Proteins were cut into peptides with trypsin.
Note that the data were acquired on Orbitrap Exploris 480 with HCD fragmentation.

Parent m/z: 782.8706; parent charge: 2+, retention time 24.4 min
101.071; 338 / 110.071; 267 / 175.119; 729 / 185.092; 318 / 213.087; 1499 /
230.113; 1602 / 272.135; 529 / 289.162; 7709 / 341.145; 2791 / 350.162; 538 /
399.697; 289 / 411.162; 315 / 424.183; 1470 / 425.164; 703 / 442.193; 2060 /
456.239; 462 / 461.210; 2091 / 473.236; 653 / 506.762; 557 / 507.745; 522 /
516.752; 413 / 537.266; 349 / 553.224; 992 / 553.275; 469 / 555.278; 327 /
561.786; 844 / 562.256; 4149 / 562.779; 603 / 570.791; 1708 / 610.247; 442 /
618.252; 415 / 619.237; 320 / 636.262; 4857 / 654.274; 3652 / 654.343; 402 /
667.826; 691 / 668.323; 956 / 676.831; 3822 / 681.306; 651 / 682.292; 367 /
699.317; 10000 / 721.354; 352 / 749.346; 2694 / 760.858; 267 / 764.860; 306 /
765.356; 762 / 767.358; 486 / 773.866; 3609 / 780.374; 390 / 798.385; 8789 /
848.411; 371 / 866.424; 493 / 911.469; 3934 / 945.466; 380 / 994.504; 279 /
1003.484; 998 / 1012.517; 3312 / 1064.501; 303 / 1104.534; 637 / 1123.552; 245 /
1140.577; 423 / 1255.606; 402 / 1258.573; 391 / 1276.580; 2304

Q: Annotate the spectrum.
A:
  175.119 y1
  289.162 y2
  461.210 y4
  562.256 y5
  699.317 y6
  798.385 y7
  399.697 y7^2+
  911.469 y8
  456.239 y8^2+
  1012.517 y9
  506.762 y9^2+
  1140.577 y10
  570.791 y10^2+
  1255.606 y11
  676.831 y12^2+
  213.087 b2
  425.164 b4
  553.224 b5
  654.274 b6
  767.358 b7
  866.424 b8
  1003.484 b9
  1104.534 b10
  1276.580 b12
  272.135 y2-NH3
  681.306 y6-H2O
  682.292 y6-NH3
  780.374 y7-H2O
  994.504 y9-H2O
  1123.552 y10-NH3
  561.786 y10-H2O^2+
  667.826 y12-H2O^2+
  668.323 y12-NH3^2+
  636.262 b6-H2O
  749.346 b7-H2O
  848.411 b8-H2O
  1258.573 b12-H2O
  185.092 a2
  773.866 p-H2O^2+
  230.113 int QT
  341.145 int PDQ
  411.162 int HTGD
  442.193 int TPDQ
  555.278 int PDQTI
  654.343 int PDQTIV
  101.071 Q immonium
  110.071 H immonium

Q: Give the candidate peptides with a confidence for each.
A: (-17.03)-QTPDQTIVHTGDNR
Reliability: 0.99
Not ruled out: -

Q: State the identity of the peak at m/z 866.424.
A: m/z 866.424 is identified as b8, representing the first 8 residues (QTPDQTIV), charge 1+.

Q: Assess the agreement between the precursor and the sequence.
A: Against the calculated m/z of 782.8712, the error is -0.7 ppm.

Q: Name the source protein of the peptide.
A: Chemical-damaging agent resistance protein C (C0Q91_13075, A0A2A2UKN1, Streptomyces albidoflavus), residues 67 to 80.

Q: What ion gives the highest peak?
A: The ion observed at m/z 699.317 is y6. It represents the last 6 residues (HTGDNR), charge 1+.